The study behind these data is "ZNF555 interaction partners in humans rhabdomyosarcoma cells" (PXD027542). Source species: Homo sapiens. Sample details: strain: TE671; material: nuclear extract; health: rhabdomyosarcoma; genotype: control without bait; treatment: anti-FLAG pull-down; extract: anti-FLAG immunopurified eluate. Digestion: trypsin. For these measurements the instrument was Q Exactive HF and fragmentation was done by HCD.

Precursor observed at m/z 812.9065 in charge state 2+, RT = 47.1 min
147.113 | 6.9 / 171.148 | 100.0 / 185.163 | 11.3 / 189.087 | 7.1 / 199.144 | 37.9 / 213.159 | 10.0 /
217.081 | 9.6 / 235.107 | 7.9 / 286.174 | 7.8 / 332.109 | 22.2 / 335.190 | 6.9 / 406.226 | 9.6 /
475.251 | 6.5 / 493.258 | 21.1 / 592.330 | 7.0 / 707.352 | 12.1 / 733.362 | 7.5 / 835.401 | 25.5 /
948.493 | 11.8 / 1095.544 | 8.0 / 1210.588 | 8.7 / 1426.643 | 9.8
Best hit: VVSEDFLQDVSASTK, very strong
Calculated mass: 1623.7992 Da
Mass error: -0.5 ppm
Matched intensity: 85%
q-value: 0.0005
From protein: Poly [ADP-ribose] polymerase 1 (PARP1, P09874)
Location: 453-467
Protein's organism: Homo sapiens
Measured neutral mass: 1623.798 Da
Ion assignments: 171.148 [a2] | 199.144 [b2] | 835.401 [y8] | 332.109 [int(SED)] | 493.258 [y5] | 707.352 [y7] | 948.493 [y9] | 217.081 [int(SE)] | 406.226 [y4] | 1210.588 [y11] | 286.174 [b3] | 189.087 [int(ST)] | 592.330 [y6] | 335.190 [y3] | 147.113 [y1] | 475.251 [y5-H2O]